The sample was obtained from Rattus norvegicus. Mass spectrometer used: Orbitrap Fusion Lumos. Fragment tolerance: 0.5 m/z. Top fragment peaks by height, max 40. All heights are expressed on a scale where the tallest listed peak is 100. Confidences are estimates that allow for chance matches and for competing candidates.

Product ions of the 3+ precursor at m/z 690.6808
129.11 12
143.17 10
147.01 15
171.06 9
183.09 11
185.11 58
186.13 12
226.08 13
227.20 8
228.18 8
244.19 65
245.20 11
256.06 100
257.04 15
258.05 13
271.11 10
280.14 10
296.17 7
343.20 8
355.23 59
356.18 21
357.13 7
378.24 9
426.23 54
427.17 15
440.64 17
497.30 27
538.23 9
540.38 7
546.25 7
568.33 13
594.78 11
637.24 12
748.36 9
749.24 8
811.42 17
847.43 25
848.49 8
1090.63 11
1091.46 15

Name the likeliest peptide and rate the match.
[Acetyl]-AAAVAAAGAGEPLS[Phospho]PEELVPK
Confidence: 99%

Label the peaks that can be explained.
* 147.01 = y1
* 244.19 = y2
* 343.20 = y3
* 811.42 = y7
* 1091.46 = y9
* 594.78 = y10^2
* 185.11 = b2
* 256.06 = b3
* 355.23 = b4
* 426.23 = b5
* 497.30 = b6
* 568.33 = b7
* 129.11 = y1-18
* 226.08 = y2-18
* 1090.63 = y10-98
* 228.18 = a3
* 540.38 = a7
* 356.18 = b4 iso1
* 427.17 = b5 iso1

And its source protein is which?
Mitochondrial import receptor subunit TOM22 homolog (Tomm22, Q75Q41), residues 2 to 22.

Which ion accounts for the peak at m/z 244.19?
What appears at m/z 244.19 is y2, namely the last 2 residues (PK), charge 1+.